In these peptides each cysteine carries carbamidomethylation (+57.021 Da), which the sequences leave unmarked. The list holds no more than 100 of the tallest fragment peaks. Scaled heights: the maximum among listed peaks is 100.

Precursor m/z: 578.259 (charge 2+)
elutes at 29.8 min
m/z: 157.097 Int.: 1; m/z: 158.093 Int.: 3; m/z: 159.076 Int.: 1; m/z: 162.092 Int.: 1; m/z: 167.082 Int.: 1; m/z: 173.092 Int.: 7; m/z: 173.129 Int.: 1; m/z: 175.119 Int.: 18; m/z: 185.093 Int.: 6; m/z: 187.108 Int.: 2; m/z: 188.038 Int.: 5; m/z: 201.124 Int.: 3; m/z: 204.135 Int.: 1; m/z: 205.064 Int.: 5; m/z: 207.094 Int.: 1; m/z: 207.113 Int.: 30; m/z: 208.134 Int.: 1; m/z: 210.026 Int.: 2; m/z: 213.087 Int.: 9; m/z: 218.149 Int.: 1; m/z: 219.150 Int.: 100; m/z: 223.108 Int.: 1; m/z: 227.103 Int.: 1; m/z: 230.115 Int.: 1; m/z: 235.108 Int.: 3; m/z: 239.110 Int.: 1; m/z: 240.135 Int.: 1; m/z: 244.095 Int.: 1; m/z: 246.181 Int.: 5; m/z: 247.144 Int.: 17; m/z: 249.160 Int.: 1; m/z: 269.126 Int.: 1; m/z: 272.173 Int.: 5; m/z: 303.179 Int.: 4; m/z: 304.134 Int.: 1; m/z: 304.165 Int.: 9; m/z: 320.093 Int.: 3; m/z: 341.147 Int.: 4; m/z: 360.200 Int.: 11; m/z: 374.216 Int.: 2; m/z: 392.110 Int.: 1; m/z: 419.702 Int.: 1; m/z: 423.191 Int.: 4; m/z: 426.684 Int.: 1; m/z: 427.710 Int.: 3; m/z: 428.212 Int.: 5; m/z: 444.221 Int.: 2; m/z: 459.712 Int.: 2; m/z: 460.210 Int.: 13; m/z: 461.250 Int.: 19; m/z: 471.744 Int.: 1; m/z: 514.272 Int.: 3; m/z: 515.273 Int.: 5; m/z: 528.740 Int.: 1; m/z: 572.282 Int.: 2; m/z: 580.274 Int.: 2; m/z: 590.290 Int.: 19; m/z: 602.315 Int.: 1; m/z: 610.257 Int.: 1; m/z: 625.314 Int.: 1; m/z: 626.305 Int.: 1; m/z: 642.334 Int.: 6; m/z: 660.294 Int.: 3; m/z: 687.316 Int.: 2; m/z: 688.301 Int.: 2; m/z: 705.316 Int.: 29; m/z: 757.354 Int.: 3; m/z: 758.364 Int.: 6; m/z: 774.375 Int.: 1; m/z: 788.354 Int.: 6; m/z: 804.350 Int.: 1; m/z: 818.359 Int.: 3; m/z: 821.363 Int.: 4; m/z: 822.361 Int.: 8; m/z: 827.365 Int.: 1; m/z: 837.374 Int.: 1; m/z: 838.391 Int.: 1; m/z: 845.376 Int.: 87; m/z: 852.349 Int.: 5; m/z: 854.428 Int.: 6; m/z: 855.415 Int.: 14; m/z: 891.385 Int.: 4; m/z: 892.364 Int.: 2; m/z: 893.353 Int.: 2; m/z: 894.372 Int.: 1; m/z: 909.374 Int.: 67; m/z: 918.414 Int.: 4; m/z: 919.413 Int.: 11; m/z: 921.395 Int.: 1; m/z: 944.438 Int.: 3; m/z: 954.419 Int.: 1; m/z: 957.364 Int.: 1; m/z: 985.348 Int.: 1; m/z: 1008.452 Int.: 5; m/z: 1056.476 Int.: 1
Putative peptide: FVGM(ox)DETGQR, 0.99
Modifications: oxidation on M4
Elemental formula: C47H74N14O18S
Precursor neutral mass: 1154.503 Da
Labelled peaks: y1 (175.119), y2 (303.179), y3 (360.200), y4 (461.250), y5 (590.290), y6 (705.316), y7 (852.349), y7^2 (426.684), y8 (909.374), y9 (1008.452), b2 (247.144), b3 (304.165), y1-17 (158.093), y4-17 (444.221), y5-18 (572.282), y7-64 (788.354), y8-64 (845.376), a2 (219.150), internal-VG (157.097), internal-TG (159.076), internal-GM(ox) (205.064), internal-VGM(ox) (304.134), internal-GM(ox)D (320.093), internal-M(ox)DE (392.110)

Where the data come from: Enzyme: trypsin. Recorded on Q Exactive.